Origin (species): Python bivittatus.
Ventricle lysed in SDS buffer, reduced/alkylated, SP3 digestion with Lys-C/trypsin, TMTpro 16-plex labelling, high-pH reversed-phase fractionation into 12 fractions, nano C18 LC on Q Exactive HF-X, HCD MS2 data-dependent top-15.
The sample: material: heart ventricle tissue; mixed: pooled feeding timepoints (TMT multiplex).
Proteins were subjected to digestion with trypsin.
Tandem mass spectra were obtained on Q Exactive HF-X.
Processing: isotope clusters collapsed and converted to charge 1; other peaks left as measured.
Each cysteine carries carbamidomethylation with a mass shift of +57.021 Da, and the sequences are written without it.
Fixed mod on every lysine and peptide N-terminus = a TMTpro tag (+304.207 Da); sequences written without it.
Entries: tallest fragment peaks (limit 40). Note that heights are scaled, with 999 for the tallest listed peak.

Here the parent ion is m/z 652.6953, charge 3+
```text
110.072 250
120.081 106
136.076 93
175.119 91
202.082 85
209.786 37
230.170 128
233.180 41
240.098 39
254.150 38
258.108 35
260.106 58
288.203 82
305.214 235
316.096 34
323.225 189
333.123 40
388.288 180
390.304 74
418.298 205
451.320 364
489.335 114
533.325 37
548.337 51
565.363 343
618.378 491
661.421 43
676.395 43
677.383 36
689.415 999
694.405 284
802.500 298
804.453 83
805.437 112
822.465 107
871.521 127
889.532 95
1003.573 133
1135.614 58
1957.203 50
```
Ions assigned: int(SN) = 202.082, int(QE-H2O) = 240.098, int(QE) = 258.108, int(MQ) = 260.106, whole tag = 305.214, int(SNM) = 333.123, a1 = 390.304, b1 = 418.298, y1 = 451.320, b2 = 489.335, y2-NH3 = 548.337, y2 = 565.363, b3 = 618.378, a4 = 661.421, y3-H2O = 676.395, y3-NH3 = 677.383, b4 = 689.415, y3 = 694.405, b5 = 802.500, y4-H2O = 804.453, y4-NH3 = 805.437, y4 = 822.465, b6-H2O = 871.521, b6 = 889.532, b7 = 1003.573
First choice: IAEAISNMQENK
Reliability: high, 99%
Modified residues: only the fixed ones; Formula: C71[13C]14H144N18[15N]4O27S; Precursor mass error: -0.1 ppm; Share of listed intensity explained: 76%; Bonds covered: 11 of 11; Taxon: Python bivittatus; Stretches of unproven order: none